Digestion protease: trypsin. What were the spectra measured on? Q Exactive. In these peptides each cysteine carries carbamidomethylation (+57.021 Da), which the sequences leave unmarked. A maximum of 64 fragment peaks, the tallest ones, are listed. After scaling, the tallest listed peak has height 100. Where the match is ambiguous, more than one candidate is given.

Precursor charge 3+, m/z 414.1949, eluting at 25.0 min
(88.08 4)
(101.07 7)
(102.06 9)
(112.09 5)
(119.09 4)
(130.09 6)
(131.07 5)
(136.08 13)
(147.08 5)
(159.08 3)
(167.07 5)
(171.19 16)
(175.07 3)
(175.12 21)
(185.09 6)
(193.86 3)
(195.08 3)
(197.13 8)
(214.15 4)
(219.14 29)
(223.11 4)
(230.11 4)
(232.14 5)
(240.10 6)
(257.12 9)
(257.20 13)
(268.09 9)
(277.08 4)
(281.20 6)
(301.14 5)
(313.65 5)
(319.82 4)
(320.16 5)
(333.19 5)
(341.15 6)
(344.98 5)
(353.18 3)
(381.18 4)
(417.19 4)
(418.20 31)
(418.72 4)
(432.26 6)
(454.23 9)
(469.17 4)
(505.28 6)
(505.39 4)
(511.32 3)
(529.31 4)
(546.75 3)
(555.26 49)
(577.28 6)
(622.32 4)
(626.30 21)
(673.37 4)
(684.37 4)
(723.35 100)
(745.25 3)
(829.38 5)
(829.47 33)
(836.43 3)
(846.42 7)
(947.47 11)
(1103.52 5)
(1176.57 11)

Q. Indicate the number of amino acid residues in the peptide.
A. The peptide is 10 residues long.

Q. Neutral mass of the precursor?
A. Computed: 1239.563 Da. Method: (m/z − 1.00728) × 3.

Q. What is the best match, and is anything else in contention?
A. M[+15.9949]EQLPAHNER
Estimated confidence: confident

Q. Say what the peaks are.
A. [(101.07, "imm Q"), (102.06, "imm E"), (112.09, "imm R-NH3"), (175.12, "y1"), (277.08, "b2"), (313.65, "y5²⁺"), (341.15, "b3-CH4SO"), (418.20, "y3"), (418.72, "y7²⁺"), (454.23, "b4-CH4SO"), (555.26, "y4"), (622.32, "b6-CH4SO"), (626.30, "y5"), (723.35, "y6"), (836.43, "y7"), (947.47, "y8-NH3")]